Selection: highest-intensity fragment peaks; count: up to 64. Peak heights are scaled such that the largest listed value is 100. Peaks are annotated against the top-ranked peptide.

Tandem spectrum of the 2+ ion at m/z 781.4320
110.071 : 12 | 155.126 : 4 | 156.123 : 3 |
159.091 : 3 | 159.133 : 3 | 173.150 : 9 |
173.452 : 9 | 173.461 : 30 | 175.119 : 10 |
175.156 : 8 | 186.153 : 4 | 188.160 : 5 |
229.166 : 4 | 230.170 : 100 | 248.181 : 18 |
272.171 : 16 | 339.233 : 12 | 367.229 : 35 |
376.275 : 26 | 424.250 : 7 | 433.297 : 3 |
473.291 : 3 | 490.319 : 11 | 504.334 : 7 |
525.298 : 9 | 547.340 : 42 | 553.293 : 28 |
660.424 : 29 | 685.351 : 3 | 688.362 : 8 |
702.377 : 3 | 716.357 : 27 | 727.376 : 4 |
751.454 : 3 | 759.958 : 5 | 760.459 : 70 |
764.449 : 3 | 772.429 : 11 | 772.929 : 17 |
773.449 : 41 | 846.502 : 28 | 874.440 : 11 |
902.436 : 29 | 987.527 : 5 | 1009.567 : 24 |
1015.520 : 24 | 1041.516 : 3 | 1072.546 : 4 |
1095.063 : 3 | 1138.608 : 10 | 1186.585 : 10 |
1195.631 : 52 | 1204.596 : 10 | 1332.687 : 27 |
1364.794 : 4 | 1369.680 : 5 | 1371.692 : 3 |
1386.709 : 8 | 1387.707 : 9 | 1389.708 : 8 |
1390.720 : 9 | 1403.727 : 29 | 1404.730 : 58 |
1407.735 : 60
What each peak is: 376.275 y1+ +K[TMT6plex] | 490.319 y2+ +N | 547.340 y3+ +G | 660.424 y4+ +L | 846.502 y5+ +W | 1009.567 y6+ +Y | 1138.608 y7+ +E | 1195.631 y8+ +G | 367.229 b1+ +[TMT6plex]-H | 424.250 b2+ +G | 553.293 b3+ +E | 716.357 b4+ +Y | 902.436 b5+ +W | 1015.520 b6+ +L | 1072.546 b7+ +G | 1186.585 b8+ +N | 473.291 y2-NH3+ | 339.233 a1+ | 525.298 a3+ | 688.362 a4+ | 874.440 a5+ | 987.527 a6+ | 772.429 precursor-H2O++ | 110.071 imm. H | 159.091 imm. W | 230.170 cleaved tag | 772.929 precursor-H2O++ iso1
Rank 1: [TMT6plex]-HGEYWLGNK[TMT6plex] 99%
Modifications: a TMT 6/10/11-plex tag on the N-terminus and a TMT 6/10/11-plex tag on K9; Molecular formula: C67[13C]8H110N16[15N]2O18; Intensity explained: 54%; Backbone bonds with an ion: 8 of 8; Protein match: Fibrinogen-like protein 1 (FGL1, Q08830); Location: 151-159; Taxon: Homo sapiens; Precursor neutral mass: 1560.849 Da; Order not shown by the fragments: none

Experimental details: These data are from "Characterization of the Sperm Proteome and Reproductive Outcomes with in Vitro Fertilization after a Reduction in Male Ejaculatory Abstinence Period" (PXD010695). Material from Homo sapiens was analysed. Recorded for this sample: material: sperm from semen; clinical group: normal. Protease: trypsin. Data were collected with HCD fragmentation on Orbitrap Fusion.